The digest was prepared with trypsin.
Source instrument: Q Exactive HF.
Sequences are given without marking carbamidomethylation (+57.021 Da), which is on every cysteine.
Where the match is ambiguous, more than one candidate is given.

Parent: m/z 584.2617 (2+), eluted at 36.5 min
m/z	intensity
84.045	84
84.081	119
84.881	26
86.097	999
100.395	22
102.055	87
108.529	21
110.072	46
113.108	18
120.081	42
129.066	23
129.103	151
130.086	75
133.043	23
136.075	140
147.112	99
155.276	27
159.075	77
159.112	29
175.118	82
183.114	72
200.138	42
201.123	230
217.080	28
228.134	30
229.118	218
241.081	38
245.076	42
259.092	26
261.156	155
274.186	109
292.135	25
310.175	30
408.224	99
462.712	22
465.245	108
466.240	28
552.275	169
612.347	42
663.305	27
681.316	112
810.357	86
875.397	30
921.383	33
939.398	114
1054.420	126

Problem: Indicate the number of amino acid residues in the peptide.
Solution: Residues: 11.

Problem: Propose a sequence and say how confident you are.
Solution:
1. IDEEESGFGGK (99%)

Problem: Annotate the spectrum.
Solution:
84.045	immonium E-18
84.081	immonium K-17
86.097	immonium L/I
102.055	immonium E
120.081	immonium F
129.103	y1-18
130.086	y1-17
147.112	y1
201.123	a2
217.080	int(ES)
229.118	b2
241.081	int(EE-18)
245.076	int(DE)
259.092	int(EE)
261.156	y3
408.224	y4
465.245	y5
552.275	y6
663.305	y7-18
681.316	y7
810.357	y8
921.383	y9-18
939.398	y9
1054.420	y10